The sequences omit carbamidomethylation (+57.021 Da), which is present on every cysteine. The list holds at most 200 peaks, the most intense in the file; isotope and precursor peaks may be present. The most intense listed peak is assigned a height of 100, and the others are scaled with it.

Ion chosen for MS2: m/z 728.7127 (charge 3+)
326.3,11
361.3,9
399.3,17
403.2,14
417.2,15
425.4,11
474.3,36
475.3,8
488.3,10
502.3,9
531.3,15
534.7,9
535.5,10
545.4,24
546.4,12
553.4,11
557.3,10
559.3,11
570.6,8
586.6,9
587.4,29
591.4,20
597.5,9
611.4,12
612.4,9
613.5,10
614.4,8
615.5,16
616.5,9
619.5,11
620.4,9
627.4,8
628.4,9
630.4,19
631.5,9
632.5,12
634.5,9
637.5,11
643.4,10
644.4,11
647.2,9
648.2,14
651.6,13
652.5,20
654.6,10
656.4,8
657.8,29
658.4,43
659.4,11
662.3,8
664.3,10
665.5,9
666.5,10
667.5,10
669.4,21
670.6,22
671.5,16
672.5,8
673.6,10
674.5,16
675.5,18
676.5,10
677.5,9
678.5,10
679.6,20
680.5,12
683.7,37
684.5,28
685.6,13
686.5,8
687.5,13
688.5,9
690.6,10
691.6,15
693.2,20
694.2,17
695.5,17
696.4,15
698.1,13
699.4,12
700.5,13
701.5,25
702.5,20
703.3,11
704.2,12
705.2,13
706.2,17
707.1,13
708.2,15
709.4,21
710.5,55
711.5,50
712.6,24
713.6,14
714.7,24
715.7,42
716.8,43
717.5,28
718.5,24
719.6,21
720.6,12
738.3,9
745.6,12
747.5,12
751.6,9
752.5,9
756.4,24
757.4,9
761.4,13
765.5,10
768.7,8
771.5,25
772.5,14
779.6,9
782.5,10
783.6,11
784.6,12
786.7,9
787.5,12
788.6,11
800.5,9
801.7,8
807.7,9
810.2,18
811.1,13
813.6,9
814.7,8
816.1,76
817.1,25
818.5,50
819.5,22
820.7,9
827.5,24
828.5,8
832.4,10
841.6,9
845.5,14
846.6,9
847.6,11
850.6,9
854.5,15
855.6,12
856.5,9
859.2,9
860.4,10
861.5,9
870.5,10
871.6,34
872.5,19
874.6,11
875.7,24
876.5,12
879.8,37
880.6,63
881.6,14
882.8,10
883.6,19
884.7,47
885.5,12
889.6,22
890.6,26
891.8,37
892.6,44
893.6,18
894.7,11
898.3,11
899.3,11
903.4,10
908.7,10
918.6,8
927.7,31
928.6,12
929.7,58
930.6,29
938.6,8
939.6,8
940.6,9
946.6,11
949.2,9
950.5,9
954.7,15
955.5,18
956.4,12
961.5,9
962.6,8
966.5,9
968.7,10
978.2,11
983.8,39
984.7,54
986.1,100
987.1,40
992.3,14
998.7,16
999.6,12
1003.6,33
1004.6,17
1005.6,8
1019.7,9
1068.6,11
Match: AESEPELAQLLNATSVEAIAK (very strong)
Modified residues: none
Molecular formula: C94H158N24O35
Mass error: -7.3 ppm
Matched intensity: 15%
Bond coverage: 12 of 20
Residues the ladder does not order: A1-E4, P5-L7, A8-Q9, I19-K21
Fragment annotation:
417.2	b4
531.3	y5
630.4	y6
631.5	y6 M+1
683.7	b13++
717.5	y7
756.4	b7
757.4	b7 M+1
818.5	y8
819.5	y8 M+1
884.7	y17++
889.6	y9
891.8	b17++
927.7	b18++
955.5	b9
956.4	b9 M+1
983.8	b19++ or y19-H2O++
1003.6	y10
1004.6	y10 M+1
1068.6	b10

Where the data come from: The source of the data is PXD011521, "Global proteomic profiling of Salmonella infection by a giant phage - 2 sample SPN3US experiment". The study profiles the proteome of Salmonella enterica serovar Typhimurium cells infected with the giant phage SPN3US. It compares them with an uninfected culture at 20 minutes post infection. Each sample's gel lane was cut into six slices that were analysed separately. The proteins underwent trypsin digestion. Data were collected on LTQ Orbitrap Velos. MS2 resolution: low (0.5 m/z tolerance).